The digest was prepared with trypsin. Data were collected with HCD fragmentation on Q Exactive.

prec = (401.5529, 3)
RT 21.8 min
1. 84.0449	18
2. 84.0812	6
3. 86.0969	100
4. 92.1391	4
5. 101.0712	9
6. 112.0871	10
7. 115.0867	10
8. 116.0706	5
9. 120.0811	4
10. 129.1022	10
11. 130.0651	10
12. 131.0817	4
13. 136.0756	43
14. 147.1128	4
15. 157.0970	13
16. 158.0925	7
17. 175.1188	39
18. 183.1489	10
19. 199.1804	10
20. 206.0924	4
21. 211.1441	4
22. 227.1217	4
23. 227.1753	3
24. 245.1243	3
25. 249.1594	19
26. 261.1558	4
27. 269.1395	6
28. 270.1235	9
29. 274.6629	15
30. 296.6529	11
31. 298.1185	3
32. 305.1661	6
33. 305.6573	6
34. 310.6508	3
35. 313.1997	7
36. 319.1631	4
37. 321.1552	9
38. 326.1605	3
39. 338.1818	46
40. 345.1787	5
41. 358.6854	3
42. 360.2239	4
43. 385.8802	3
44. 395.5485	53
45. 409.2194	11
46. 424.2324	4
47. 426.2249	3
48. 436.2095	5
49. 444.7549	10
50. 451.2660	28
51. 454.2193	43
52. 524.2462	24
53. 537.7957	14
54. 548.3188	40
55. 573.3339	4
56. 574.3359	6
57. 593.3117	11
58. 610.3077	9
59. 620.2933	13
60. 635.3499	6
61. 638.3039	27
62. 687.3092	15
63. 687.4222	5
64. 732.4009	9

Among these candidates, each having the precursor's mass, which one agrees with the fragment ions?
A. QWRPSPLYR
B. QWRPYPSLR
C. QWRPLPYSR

Candidate A.

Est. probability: 0.99
Marked peaks:
84.0449,immonium Q-17
86.0969,immonium L/I
101.0712,a1
112.0871,immonium R-17
136.0756,immonium Y
158.0925,y1-17
175.1188,y1
183.1489,internal PL-28
211.1441,internal PL
227.1217,b3-18^2
274.6629,y4^2
298.1185,b2-17
319.1631,b5-18^2
321.1552,y2-17
338.1818,y2
395.5485,prec-18^3
424.2324,b7-18^2
444.7549,y7^2
451.2660,y3
454.2193,b3-17
537.7957,y8^2
548.3188,y4
635.3499,y5
638.3039,b5-17
732.4009,y6